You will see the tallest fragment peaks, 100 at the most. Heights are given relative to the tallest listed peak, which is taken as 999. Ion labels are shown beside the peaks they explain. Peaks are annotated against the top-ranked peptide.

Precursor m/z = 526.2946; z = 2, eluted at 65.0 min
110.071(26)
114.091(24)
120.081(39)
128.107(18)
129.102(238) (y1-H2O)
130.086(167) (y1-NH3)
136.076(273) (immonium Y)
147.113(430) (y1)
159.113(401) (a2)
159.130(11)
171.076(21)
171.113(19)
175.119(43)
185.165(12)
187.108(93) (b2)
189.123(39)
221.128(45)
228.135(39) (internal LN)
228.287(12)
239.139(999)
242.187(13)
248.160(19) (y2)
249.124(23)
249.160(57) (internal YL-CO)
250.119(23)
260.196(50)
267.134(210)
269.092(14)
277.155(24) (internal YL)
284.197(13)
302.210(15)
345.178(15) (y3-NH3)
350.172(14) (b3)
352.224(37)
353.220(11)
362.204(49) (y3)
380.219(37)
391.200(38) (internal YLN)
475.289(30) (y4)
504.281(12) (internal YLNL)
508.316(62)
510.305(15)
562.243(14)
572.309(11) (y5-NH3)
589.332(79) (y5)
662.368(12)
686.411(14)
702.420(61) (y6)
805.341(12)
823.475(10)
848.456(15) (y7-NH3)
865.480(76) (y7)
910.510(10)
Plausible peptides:
#1 SVYLNLNTK: confident
Mods: none
Molecular formula: C47H78N12O15
Error: +3.5 ppm
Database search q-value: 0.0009
Source protein: Ommochrome-binding protein-like (A0A8R2QZG2)
Position in protein: 78-86
Taxon: Bombyx mori
Order not shown by the fragments: S1-V2

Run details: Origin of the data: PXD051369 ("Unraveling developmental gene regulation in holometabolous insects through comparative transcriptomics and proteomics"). Sample from Bombyx mori. Recorded for this sample: material: whole animal; time: egg, freshly laid (white); stage: egg. The proteins underwent trypsin digestion. The mass spectrometer used was Orbitrap Exploris 480, with HCD as the fragmentation method.